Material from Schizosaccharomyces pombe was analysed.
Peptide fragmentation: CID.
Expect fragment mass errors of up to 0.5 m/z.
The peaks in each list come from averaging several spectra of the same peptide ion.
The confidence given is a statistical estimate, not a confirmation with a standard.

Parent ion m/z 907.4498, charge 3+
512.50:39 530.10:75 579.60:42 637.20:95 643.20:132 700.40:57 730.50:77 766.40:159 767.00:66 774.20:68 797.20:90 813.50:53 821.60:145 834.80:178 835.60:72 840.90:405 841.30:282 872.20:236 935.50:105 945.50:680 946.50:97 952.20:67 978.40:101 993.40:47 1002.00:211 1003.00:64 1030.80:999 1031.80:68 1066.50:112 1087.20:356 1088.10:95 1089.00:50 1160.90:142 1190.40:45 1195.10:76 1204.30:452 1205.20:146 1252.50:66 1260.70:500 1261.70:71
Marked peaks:
y5: 637.20
y6: 766.40
y8: 952.20
y14^2: 821.60
y15^2: 872.20
y16^2: 945.50
y17^2: 1002.00
y18^2: 1030.80
y19^2: 1087.20
y20^2: 1160.90
y20^3: 774.20
y21^2: 1204.30
y22^2: 1260.70
y22^3: 840.90
b9: 978.40
y21-H2O^2: 1195.10
b5-H2O: 530.10
b7-H2O: 700.40
b11-H2O: 1190.40
b6-H2O or y11^2: 643.20
First choice: TVLSM[Oxidation]LGLFTEQVFSVADEPNNHR
Reliability: 99%
Modified residues: oxidation on M5 | Formula: C119H186N32O39S | Share of listed intensity explained: 73% | Backbone bonds with an ion: 12 of 23